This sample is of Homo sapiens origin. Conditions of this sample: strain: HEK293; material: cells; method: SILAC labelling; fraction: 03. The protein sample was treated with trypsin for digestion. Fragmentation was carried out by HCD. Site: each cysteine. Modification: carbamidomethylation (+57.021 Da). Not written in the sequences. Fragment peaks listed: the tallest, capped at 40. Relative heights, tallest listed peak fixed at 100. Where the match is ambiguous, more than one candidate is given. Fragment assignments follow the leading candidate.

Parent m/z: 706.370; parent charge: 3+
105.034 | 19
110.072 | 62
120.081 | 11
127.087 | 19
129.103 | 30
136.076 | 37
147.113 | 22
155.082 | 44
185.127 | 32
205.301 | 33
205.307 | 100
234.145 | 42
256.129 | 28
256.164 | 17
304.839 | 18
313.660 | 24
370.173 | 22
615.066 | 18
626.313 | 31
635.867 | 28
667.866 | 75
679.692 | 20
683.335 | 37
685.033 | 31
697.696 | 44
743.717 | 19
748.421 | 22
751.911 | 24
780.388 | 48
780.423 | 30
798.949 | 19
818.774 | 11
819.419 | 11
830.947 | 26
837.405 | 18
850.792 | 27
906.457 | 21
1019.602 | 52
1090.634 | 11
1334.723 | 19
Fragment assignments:
mz,ion
147.113,y1
234.145,y2
1019.602,y10
1090.634,y11
1334.723,y13
667.866,y13^2
751.911,y15^2
780.423,y16^2
830.947,y17^2
155.082,b2
256.129,b3
370.173,b4
837.405,b18^2
129.103,y1-H2O
635.867,y13-CH4SO^2
748.421,y16-CH4SO^2
798.949,y17-CH4SO^2
127.087,a2
685.033,prec-CH4SO^3
Sequence: PGTNSTGPAPM(+15.99)APPRAPGPLSK
Estimated confidence: confident, 99%
PTMs: oxidation on M11; Chemical formula: C91H149N27O29S; Share of listed intensity explained: 47%; Protein: Transcription intermediary factor 1-beta (TRIM28, Q13263); Location: 413-434; Protein's organism: Homo sapiens; Precursor neutral mass: 2116.088 Da; Order not fixed by the main ion series: P1-G2, P8-A9, P10-M11, P13-G18, P19-L20